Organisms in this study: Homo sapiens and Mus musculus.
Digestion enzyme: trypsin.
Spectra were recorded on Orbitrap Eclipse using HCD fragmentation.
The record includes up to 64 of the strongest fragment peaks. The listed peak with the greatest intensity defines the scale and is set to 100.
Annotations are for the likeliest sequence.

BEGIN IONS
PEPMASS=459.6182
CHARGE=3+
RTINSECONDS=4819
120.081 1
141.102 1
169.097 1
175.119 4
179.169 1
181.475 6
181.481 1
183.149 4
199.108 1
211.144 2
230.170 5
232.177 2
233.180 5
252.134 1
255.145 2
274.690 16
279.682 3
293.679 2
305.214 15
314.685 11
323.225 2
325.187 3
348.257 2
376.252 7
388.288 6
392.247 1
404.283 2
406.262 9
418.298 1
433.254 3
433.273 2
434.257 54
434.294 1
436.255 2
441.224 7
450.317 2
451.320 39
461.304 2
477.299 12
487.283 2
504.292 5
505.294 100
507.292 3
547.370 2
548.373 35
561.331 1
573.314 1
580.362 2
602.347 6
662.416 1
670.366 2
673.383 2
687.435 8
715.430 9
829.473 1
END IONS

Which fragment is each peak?
141.102 [int(AP-CO)], 169.097 [int(AP)], 183.149 [int(PL-CO)], 211.144 [int(PL)], 274.690 [y2^2], 305.214 [whole tag], 325.187 [int(PLN)], 406.262 [a1], 434.257 [b1], 434.294 [y1-NH3], 451.320 [y1], 477.299 [a2], 487.283 [b2-H2O], 505.294 [b2], 548.373 [y2], 602.347 [b3], 662.416 [y3], 687.435 [a4], 715.430 [b4], 829.473 [b5]

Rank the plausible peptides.
(tmtpro)-EAPLNPK(tmtpro) 99%

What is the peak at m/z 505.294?
The peak at m/z 505.294 is the ion b2, which here means the first 2 residues (EA), charge 1+.

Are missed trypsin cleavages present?
No missed sites.

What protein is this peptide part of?
Actin, cytoplasmic 2 (ACTG1, P63261, Homo sapiens), residues 107 to 113 (not unique: other genes encoding it, 19).